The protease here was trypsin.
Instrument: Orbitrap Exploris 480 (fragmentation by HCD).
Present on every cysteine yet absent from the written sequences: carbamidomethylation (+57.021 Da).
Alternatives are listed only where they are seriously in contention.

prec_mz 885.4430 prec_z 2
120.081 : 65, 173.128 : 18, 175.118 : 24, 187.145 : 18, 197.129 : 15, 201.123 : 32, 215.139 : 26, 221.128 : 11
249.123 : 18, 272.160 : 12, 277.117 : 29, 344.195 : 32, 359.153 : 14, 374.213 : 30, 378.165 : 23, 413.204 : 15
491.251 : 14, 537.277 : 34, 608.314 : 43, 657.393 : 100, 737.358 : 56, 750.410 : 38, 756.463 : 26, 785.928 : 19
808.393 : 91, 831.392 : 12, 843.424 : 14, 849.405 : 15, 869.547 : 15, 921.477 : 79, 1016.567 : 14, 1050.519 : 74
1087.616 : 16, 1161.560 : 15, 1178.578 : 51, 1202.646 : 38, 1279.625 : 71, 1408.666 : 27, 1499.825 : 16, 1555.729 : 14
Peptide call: LTFETQELAEAYAQR - 99%
Modifications: none; Calculated mass: 1768.8632 Da; Precursor error: +4.7 ppm; Explained intensity: 71%; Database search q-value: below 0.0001; Precursor neutral mass: 1768.871 Da
Explained peaks: 175.118 y(1) | 374.213 y(3) | 537.277 y(4) | 608.314 y(5) | 737.358 y(6) | 808.393 y(7) | 921.477 y(8) | 1050.519 y(9) | 1178.578 y(10) | 1279.625 y(11) | 1408.666 y(12) | 1555.729 y(13) | 215.139 b(2) | 491.251 b(4) | 849.405 b(7) | 1161.560 y(10)-NH3 | 197.129 b(2)-H2O | 344.195 b(3)-H2O | 831.392 b(7)-H2O | 187.145 a(2) | 221.128 TF-CO internal | 249.123 TF internal | 277.117 FE internal | 359.153 ETQ internal | 378.165 TFE internal | 120.081 imm(F)
Further peaks fit a co-eluting peptide: TVAPTVDAM(ox)IVPGSGLVK/2 at m/z 885.99, with 201.123 b(2) | 272.160 b(3) | 657.393 y(7) | 756.463 y(8) | 869.547 y(9) | 1087.616 y(11) | 1202.646 y(12)